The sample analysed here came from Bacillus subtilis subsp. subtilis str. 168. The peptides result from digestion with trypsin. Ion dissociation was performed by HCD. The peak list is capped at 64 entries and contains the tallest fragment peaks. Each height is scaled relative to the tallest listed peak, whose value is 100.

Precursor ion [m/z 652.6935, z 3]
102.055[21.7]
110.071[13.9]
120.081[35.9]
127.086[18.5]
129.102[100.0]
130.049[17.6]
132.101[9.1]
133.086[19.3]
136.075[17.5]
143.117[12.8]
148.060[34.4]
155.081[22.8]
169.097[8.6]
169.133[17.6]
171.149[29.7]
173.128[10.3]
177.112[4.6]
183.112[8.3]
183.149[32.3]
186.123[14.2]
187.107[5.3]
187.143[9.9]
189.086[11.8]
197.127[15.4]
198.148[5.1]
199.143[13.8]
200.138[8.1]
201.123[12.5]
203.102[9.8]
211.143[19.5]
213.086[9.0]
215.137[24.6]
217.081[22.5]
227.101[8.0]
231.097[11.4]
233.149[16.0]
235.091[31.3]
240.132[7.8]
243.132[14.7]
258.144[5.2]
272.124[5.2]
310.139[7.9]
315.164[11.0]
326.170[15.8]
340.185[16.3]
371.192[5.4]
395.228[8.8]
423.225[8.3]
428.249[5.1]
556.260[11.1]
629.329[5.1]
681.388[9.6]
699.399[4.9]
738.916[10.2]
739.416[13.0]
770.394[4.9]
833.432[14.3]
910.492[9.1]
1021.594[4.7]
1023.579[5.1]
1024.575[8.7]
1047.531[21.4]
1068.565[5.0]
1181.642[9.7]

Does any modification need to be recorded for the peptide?
None.

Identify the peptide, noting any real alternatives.
#1 GKELLSAPLDVVRTELSE (99%)

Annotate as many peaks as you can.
{"148.06": "y1+ +E", "235.09": "y2+ +S", "833.43": "y7+", "1047.53": "y9+ +DV", "629.33": "y11++ +PL", "186.12": "b2+ +GK", "315.16": "b3+ +E", "428.25": "b4+ +L", "699.40": "b7+ +LSA", "130.05": "y1-H2O+", "217.08": "y2-H2O+", "169.10": "b2-NH3+", "681.39": "b7-H2O+", "326.17": "internal PLD", "102.06": "imm(E)"}

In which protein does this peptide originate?
Putative monooxygenase YcnE (ycnE, P94425), residues 78 to 95.

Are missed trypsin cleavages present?
2 (after K2 and R13).

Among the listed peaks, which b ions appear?
b2, b3, b4 and b7.

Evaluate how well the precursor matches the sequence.
That is an error of +0.6 ppm, since the calculated m/z is 652.6931.